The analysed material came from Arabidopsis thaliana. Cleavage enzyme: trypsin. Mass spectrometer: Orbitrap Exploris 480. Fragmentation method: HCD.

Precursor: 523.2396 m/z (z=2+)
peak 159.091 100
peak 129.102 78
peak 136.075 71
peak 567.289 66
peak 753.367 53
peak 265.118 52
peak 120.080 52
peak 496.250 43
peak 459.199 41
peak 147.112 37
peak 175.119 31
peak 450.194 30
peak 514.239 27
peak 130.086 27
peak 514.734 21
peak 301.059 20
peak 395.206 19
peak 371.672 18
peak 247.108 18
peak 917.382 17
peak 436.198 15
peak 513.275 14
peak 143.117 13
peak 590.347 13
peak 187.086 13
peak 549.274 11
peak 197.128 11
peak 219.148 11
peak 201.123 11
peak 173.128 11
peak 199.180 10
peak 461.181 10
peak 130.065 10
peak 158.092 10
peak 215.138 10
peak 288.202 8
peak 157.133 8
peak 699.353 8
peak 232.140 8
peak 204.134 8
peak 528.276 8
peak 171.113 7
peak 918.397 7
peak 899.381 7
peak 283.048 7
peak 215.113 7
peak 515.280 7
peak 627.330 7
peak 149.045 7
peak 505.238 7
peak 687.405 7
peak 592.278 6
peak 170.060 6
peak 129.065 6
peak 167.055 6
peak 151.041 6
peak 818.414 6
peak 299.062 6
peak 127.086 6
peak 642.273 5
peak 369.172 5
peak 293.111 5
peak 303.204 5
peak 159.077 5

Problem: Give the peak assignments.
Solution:
- 175.119: y1
- 232.140: y2
- 395.206: y3
- 496.250: y4
- 567.289: y5
- 753.367: y6
- 293.111: b2
- 158.092: y1-17
- 215.113: y2-17
- 549.274: y5-18
- 461.181: b3-18
- 265.118: a2
- 514.239: parent-18(2+)
- 136.075: Imm-Y
- 159.091: Imm-W

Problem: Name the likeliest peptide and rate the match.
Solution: EYWATYGR
Match confidence: high
Not ruled out: none

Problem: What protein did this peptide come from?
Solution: Phosphoglucomutase, chloroplastic (PGMP, Q9SCY0), residues 481 to 488 (shared; other genes: 2).

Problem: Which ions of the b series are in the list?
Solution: b2.